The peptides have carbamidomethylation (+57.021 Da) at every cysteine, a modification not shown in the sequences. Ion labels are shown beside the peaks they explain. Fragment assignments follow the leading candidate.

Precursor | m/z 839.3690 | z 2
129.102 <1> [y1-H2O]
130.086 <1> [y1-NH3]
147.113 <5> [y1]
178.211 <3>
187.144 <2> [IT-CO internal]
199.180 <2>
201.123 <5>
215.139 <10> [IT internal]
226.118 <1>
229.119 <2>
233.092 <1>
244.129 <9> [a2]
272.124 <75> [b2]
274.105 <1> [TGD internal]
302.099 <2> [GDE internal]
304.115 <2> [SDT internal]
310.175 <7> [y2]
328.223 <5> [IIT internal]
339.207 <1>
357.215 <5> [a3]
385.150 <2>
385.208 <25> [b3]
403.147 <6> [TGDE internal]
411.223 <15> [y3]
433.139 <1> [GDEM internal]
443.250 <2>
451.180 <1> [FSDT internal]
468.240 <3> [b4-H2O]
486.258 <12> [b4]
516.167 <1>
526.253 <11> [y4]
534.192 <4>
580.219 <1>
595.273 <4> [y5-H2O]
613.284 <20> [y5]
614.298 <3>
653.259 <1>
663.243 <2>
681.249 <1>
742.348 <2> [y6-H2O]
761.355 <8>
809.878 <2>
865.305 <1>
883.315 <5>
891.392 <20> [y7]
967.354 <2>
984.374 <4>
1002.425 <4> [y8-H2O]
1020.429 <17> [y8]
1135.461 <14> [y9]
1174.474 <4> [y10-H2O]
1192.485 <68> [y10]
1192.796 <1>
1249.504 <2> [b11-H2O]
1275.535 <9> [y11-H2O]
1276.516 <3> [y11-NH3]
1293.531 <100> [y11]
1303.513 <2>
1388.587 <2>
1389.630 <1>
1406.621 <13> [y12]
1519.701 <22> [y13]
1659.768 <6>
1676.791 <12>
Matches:
- (+43.01)-DIITGDEMFSDTYK - probable
PTMs: carbamylation on the N-terminus | Monoisotopic mass: 1676.7240 Da | Error: -0.3 ppm | Explained intensity: 87% | Bond coverage: 12 of 13 | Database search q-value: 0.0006 | Stretches of unproven order: M8-F9

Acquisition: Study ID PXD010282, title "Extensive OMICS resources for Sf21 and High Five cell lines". Organisms in this study: Spodoptera frugiperda and Trichoplusia ni. For digestion, trypsin was used. Fragments with a clear isotope pattern were recalculated as singly charged ions.